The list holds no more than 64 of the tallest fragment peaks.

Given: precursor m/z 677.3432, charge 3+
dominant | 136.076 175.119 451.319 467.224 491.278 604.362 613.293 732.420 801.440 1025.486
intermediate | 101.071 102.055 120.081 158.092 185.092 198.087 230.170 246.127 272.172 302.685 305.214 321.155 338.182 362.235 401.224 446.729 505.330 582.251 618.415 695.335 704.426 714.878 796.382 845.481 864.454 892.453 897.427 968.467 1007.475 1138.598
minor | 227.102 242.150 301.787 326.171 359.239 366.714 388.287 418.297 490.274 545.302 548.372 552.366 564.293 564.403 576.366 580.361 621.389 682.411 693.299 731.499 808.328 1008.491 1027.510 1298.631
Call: [+304.2071]-GELQC[+57.0215]IGATTLDEYR [0.50]; alternatively [+304.2071]-GELQC[+57.0215]IGATTIDEYR [0.50]
Leucine and isoleucine cannot be told apart here.
Neutral mass: 2029.008 Da
Marked peaks (top candidate): 175.119 [y1] | 338.182 [y2] | 467.224 [y3] | 582.251 [y4] | 695.335 [y5] | 796.382 [y6] | 897.427 [y7] | 968.467 [y8] | 1025.486 [y9] | 362.235 [b1] | 491.278 [b2] | 604.362 [b3] | 732.420 [b4] | 892.453 [b5] | 158.092 [y1-NH3] | 321.155 [y2-NH3] | 1007.475 [y9-H2O] | 576.366 [a3] | 704.426 [a4] | 864.454 [a5] | 242.150 [int(LQ)] | 101.071 [imm. Q] | 102.055 [imm. E] | 136.076 [imm. Y] | 305.214 [intact tag]

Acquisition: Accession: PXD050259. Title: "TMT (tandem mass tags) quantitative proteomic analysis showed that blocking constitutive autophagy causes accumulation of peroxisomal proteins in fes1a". Species: Arabidopsis thaliana. The sample: material: seedlings; medium: MS solid medium. Proteolysis was carried out with trypsin. The spectra come from Q Exactive HF, and fragmentation was by HCD.